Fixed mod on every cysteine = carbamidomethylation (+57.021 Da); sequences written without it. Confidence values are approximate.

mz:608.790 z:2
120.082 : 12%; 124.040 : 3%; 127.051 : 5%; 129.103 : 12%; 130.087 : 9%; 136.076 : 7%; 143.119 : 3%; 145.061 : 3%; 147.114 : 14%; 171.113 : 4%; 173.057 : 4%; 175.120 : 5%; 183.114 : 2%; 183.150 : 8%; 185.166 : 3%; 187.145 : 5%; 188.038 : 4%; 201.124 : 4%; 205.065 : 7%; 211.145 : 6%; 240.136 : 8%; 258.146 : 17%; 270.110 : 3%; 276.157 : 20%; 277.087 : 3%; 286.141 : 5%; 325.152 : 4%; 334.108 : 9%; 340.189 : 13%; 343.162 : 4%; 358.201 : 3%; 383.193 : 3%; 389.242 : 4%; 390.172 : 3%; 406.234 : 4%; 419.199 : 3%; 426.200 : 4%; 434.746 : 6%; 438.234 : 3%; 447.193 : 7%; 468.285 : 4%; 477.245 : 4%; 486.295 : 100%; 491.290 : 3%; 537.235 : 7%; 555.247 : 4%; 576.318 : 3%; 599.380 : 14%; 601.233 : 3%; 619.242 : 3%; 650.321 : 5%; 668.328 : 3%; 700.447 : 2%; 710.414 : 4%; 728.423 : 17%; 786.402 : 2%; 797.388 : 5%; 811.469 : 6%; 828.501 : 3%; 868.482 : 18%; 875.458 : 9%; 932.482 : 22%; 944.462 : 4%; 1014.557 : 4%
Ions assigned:
276.157,y2
258.146,y2-18
147.114,y1
129.103,y1-18
120.082,immonium F
130.087,y1-17
537.235,y4
650.321,y5
127.051,b2-18
797.388,y6
944.462,y7
145.061,b2
ID: GSQFFICTEK
Certainty: 0.99
Elemental formula: C54H81N13O17S
Share of listed intensity explained: 23%
Bonds covered: 7 of 9
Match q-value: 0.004
Neutral mass: 1215.565 Da

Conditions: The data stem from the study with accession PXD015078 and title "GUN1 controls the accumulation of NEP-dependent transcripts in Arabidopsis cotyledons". Derived from Arabidopsis thaliana. Digestion of the proteins employed trypsin. Which instrument? Q Exactive.